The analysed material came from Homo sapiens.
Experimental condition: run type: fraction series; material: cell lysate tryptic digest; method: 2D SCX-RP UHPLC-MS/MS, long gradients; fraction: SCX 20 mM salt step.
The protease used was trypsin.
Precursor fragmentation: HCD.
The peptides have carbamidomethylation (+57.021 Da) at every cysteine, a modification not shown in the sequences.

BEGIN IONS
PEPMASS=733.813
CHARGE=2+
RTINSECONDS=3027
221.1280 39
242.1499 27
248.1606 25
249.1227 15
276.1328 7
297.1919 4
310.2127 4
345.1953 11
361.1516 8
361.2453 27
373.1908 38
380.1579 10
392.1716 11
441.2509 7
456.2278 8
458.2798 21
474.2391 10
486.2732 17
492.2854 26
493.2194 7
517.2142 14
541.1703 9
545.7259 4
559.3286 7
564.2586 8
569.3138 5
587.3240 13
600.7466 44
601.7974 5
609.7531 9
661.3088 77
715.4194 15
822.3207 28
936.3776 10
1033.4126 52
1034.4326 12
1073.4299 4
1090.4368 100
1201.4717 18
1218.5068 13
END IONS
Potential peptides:
1) TFQGPN[Deamidated]CPATCGR, 99%
Molecular formula: C59H91N19O21S2
Monoisotopic mass: 1465.6078 Da
Protein match: Angio-associated migratory cell protein (AAMP, Q13685)
Residues: 210-222
Taxon: Homo sapiens
Residues whose order the peaks leave open: T1-F2, N6-C7, C11-R13
Assigned peaks: 392.1716 y3 | 493.2194 y4 | 564.2586 y5 | 661.3088 y6 | 936.3776 y8 | 1033.4126 y9 | 517.2142 y9(2+) | 1090.4368 y10 | 545.7259 y10(2+) | 1218.5068 y11 | 609.7531 y11(2+) | 249.1227 b2 | 1073.4299 y10-NH3 | 1201.4717 y11-NH3 | 600.7466 y11-H2O(2+) | 221.1280 a2 | 276.1328 FQ internal